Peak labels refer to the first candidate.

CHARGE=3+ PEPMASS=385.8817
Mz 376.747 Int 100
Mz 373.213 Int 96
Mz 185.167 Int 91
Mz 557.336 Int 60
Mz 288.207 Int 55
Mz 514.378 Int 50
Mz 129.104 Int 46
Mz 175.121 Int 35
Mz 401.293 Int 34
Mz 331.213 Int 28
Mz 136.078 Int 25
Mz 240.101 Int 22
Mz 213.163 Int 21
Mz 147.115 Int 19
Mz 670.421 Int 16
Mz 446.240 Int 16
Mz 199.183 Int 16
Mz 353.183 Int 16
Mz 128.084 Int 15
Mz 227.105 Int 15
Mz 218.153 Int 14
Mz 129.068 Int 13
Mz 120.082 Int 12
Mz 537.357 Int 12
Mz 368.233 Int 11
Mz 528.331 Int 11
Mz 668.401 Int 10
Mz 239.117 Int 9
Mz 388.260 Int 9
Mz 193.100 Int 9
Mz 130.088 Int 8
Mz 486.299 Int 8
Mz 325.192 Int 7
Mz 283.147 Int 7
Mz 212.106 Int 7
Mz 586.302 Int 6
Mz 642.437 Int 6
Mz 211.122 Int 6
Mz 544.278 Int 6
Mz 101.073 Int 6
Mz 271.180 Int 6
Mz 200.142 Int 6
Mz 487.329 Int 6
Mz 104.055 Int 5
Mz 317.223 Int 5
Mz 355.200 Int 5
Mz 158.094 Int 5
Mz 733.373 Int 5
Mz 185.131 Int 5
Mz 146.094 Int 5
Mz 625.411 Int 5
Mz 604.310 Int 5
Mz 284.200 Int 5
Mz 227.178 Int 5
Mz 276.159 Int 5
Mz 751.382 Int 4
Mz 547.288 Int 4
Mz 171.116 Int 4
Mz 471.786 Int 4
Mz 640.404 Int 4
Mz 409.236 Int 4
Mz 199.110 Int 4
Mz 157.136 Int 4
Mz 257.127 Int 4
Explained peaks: 175.121 y1; 331.213 y3; 446.240 y4; 547.288 y5; 604.310 y6; 751.382 y7; 158.094 y1-NH3; 586.302 y6-H2O; 733.373 y7-H2O; 120.082 imm. F; 136.078 imm. Y
Best hit: LKYFGTDGVR
Reliability: 90%
Molecular formula: C53H82N14O15 | Mass error: +12.8 ppm | Residues whose order the peaks leave open: L1-Y3, G8-V9
Probable co-eluting peptide: VIALPEK, 2+, precursor 385.25. Ions: 147.115 y1; 213.163 b2; 276.159 y2; 284.200 b3; 373.213 y3; 486.299 y4; 557.336 y5; 670.421 y6

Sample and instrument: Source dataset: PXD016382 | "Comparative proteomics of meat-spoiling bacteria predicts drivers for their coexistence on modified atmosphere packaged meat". Sample conditions: material: bacterial cells; medium: meat simulation medium; time: exponential growth phase. The sample was digested using trypsin. Acquisition details: instrument Q Exactive HF-X, fragmentation HCD.